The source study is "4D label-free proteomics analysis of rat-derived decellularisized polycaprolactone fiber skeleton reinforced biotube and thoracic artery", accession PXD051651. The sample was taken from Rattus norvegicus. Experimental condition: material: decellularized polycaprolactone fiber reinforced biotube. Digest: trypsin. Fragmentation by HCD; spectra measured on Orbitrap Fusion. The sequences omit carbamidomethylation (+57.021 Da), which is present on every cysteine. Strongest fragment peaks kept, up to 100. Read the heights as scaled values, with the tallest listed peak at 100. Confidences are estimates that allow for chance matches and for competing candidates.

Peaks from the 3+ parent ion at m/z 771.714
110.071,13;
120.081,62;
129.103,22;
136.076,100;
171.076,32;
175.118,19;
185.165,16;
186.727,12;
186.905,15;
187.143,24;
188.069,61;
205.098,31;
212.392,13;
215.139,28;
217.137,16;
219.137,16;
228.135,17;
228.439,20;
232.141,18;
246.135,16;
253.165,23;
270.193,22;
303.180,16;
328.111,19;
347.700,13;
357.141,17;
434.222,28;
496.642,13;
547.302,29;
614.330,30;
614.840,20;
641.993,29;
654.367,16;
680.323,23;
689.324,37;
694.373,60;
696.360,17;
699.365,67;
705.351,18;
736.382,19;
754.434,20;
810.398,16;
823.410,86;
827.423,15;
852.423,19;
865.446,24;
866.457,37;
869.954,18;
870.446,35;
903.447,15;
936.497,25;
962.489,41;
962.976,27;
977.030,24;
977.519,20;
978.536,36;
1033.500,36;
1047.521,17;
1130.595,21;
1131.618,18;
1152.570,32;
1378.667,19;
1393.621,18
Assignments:
175.12: y1 +R
232.14: y2 +G
303.18: y3 +A
434.22: y4 +M
547.30: y5 +L
694.37: y6 +F
823.41: y7 +E
936.50: y8 +L
1152.57: y10 +DT
270.19: b2 +LR
696.36: b6
870.45: b8 +SS
1033.50: b9 +Y
689.32: b12 2+ +QDT
253.17: b2-NH3
852.42: b8-H2O
680.32: b12-H2O 2+
187.14: TL-CO internal
215.14: TL internal
120.08: immonium F
136.08: immonium Y
Putative IDs: {"LRPDVN(deam)SSYQDTLEFLMAGR": "95%"}
PTMs: deamidation on N6
Chemical formula: C100H157N27O34S
Calculated monoisotopic mass: 2312.1107 Da
Bond coverage: 13 of 19
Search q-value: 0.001
Precursor neutral mass: 2312.120 Da